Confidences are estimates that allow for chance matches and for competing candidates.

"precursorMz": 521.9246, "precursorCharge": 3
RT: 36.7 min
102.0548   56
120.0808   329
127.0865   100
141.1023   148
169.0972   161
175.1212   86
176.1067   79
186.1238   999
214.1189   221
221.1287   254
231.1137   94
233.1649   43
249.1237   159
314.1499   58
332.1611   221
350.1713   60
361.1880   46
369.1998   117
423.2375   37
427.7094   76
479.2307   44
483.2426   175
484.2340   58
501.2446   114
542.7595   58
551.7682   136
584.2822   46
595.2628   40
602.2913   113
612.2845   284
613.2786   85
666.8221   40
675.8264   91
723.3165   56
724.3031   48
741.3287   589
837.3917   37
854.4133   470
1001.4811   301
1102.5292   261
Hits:
1) NVFTTFLEENGHR	confident
Chemical formula: C69H102N20O22; Precursor mass error: +2.7 ppm; Share of listed intensity explained: 87%; Bonds covered: 10 of 12; Source protein: Ferric uptake regulation protein (Celly_0278, F0RH75); Protein positions: 12-24; Stretches of unproven order: N1-V2, G11-H12
Peak identities: E immonium 102.05, F immonium 120.08, y1 175.12, a2 186.12, b2 214.12, FT-CO internal 221.13, FT-H2O internal 231.11, FT internal 249.12, FTT-H2O internal 332.16, FTT internal 350.17, b3 361.19, y3 369.20, y7^2 427.71, y4 483.24, y8^2 501.24, y9-H2O^2 542.76, y9^2 551.77, y5-NH3 595.26, y10^2 602.29, y5 612.28, y11-H2O^2 666.82, y11^2 675.83, y6-H2O 723.32, y6-NH3 724.30, y6 741.33, y7-NH3 837.39, y7 854.41, y8 1001.48, y9 1102.53

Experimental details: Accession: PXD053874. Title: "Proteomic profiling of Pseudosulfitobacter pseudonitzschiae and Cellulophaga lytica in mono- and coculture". The study covers Cellulophaga lytica and Pseudosulfitobacter pseudonitzschiae. Sample details: material: cells from agar colonies; medium: RMAR agar (1.2% agar). Peptides were generated by digestion with trypsin. Instrument used: Orbitrap Exploris 480. Fragmentation used: HCD.